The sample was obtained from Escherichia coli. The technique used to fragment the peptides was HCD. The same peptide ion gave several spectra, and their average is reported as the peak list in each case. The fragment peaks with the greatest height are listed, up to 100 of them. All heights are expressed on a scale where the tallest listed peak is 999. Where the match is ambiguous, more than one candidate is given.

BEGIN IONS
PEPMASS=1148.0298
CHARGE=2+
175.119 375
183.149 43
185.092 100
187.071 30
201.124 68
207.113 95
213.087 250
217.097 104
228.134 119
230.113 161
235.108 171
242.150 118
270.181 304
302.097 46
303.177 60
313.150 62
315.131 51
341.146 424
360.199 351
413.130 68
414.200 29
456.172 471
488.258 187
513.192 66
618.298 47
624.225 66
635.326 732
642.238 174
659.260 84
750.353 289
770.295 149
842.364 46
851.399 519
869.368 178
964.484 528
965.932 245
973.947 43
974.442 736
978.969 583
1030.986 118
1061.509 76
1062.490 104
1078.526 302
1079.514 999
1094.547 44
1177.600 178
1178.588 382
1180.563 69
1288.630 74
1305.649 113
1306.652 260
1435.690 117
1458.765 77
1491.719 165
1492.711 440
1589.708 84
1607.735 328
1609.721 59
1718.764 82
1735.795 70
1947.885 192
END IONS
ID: FSLPDQDGEQVN(+0.98)LTDFQGQR
Match probability: 0.99
Competing matches: none found
Mods: deamidation on N12 | Formula: C98H147N27O37 | Protein: Peroxiredoxin Bcp (bcp, P0AE52) | Protein's organism: Escherichia coli | Order taken from the database: F1-S2, P4-D5
Explained peaks: 1079.51 -> y9; 974.44 -> y17++; 635.33 -> y5; 964.48 -> y8; 851.40 -> y7; 456.17 -> PDQD internal; 1492.71 -> y13; 341.15 -> PDQ internal; 1178.59 -> y10; 175.12 -> y1; 360.20 -> y3; 1607.74 -> y14; 750.35 -> y6; 1306.65 -> y11; 213.09 -> PD internal; 965.93 -> y17-NH3++; 1947.89 -> y17; 488.26 -> y4; 642.24 -> PDQDGE internal; 235.11 -> b2; 228.13 -> QV internal; 1030.99 -> y18++; 1435.69 -> y12; 217.10 -> b2-H2O; 1062.49 -> y9-NH3; 185.09 -> PD-CO internal; 207.11 -> a2; 1589.71 -> y14-H2O; 1718.76 -> y15-NH3; 1061.51 -> y9-H2O; 1288.63 -> y11-H2O; 1735.80 -> y15; 201.12 -> SL internal; 513.19 -> PDQDG internal; 303.18 -> y2; 315.13 -> GEQ internal; 618.30 -> y5-NH3; 302.10 -> DGE internal; 842.36 -> b8-H2O; 187.07 -> GE internal; 414.20 -> GEQV internal